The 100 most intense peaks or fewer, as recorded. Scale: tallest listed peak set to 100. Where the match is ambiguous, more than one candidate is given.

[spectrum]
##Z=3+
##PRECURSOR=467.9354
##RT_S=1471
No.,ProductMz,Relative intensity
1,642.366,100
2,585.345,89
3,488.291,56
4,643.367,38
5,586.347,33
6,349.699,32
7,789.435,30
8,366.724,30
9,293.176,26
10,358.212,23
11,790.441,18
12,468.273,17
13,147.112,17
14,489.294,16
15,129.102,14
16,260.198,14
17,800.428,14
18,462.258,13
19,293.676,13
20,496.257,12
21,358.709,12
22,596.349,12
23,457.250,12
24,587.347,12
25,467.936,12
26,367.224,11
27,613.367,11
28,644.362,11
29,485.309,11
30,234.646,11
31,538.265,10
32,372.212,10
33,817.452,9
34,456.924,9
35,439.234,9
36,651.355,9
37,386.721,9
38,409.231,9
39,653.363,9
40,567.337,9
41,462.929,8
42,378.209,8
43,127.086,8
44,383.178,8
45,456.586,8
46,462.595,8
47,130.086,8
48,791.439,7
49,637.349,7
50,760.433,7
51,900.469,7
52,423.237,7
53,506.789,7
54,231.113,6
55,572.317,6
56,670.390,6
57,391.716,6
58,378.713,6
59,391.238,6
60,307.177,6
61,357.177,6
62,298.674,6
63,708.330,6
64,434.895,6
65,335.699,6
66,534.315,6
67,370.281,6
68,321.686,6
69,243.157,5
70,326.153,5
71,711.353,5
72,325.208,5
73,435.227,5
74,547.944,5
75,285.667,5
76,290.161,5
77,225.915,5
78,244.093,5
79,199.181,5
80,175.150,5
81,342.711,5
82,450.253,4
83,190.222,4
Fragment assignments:
147.112 y1+ +K
260.198 y2+ +I
391.238 y3+ +M
488.291 y4+ +P
585.345 y5+ +P
293.176 y5++
642.366 y6+ +G
321.686 y6++
789.435 y7+ +F
637.349 y11++
129.102 b2++ +KK
370.281 b3+ +L
485.309 b4+ +D
243.157 b4++
613.367 b5+ +Q
760.433 b6+ +F
817.452 b7+ +G
409.231 b7++
130.086 y1-NH3+
900.469 y8-NH3+
234.646 b4-NH3++
596.349 b5-NH3+
298.674 b5-NH3++
372.212 b6-NH3++
800.428 b7-NH3+
462.258 precursor-NH3+++
467.936 precursor+++
244.093 int(DQ)
326.153 int(PPM)
357.177 int(LDQ)
383.178 int(GPPM)
439.234 int(PPMI)
293.676 y5++ M+1
462.595 precursor-NH3+++ M+1
462.929 precursor-NH3+++ M+2
468.273 precursor+++ M+1
489.294 y4+ M+1
586.347 y5+ M+1
587.347 y5+ M+2
643.367 y6+ M+1
790.441 y7+ M+1
791.439 y7+ M+2
Candidates:
1) KKLDQFGPPMIK | firm, 99%
PTMs: none | Formula: C65H108N16O16S | Intensity explained: 67% | Bond coverage: 11 of 11 | Protein's organism: Ferrimicrobium acidiphilum | Observed mass: 1400.784 Da | Order not shown by the fragments: none

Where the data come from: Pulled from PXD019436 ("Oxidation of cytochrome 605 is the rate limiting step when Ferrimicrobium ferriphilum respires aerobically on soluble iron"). Taxonomy: Ferrimicrobium acidiphilum DSM 19497. Experimental condition: strain: DSM 19497; material: cells. The peptides result from digestion with trypsin. Acquisition: HCD on Orbitrap Fusion.